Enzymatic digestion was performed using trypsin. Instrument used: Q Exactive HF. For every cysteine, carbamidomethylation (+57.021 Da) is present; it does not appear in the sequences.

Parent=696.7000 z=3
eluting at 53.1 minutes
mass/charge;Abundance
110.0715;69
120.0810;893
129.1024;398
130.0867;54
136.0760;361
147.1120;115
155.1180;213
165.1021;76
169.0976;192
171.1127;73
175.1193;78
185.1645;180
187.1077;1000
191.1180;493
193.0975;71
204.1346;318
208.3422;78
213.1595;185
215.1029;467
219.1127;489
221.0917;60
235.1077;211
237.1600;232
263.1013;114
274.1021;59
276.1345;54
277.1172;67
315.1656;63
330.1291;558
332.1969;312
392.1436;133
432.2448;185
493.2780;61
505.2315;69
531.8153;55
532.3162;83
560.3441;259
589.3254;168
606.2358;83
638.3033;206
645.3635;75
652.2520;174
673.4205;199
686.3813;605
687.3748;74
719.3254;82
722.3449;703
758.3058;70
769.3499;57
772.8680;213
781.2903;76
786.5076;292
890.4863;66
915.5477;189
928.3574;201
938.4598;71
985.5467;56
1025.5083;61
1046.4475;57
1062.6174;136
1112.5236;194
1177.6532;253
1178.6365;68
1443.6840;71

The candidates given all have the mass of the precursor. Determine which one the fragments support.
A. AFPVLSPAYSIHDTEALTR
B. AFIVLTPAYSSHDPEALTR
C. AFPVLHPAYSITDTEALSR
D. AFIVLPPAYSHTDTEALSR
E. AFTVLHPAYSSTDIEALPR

Option B, AFIVLTPAYSSHDPEALTR.

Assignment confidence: confident, 99%
Matched peaks: 110.0715 [Imm-H]; 120.0810 [Imm-F]; 136.0760 [Imm-Y]; 175.1193 [y1]; 191.1180 [a2]; 219.1127 [b2]; 332.1969 [b3]; 589.3254 [y5]; 638.3033 [y11^2]; 686.3813 [y6]; 722.3449 [y13^2]; 772.8680 [y14^2]; 938.4598 [y8]; 1025.5083 [y9]; 1112.5236 [y10]; 1443.6840 [y13]
Probably co-isolated: DVDFELIKVEGK (2+), giving 147.1120 [y1]; 204.1346 [y2]; 215.1029 [b2]; 330.1291 [b3]; 432.2448 [y4]; 606.2358 [b5]; 673.4205 [y6]; 719.3254 [b6]; 786.5076 [y7]; 915.5477 [y8]; 1062.6174 [y9]